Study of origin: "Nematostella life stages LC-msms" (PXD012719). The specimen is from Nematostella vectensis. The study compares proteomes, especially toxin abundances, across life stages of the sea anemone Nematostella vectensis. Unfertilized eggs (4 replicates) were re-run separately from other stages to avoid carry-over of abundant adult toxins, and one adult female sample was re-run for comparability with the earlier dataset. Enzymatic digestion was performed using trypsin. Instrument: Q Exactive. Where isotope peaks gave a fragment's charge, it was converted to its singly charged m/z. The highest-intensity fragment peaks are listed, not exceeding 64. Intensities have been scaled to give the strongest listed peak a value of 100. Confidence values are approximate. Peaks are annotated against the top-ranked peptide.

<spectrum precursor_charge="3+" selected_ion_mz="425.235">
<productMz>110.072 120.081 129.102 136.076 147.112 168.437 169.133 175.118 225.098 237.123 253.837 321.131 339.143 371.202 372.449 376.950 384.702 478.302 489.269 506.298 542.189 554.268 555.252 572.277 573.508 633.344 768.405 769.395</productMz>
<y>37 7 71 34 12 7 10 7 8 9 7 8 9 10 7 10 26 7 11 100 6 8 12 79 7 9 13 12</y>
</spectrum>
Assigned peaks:
mz,ion
110.072,H immonium
129.102,y1-H2O+
136.076,Y immonium
147.112,y1+
225.098,int. HS
321.131,int. SNH-H2O
339.143,int. SNH
371.202,y3+
384.702,y7++
478.302,a4+
489.269,b4-NH3+
506.298,b4+
554.268,y5-H2O+
555.252,y5-NH3+
572.277,y5+
768.405,y7+
Peptide call: KITYPVSNHSK
Match confidence: 90%
Other contenders: -
Modified residues: none
Bond coverage: 4 of 10
Protein: Malate synthase (NEMVEDRAFT_v1g160432, A7RM90)
Residues: 61-71
Taxon: Nematostella vectensis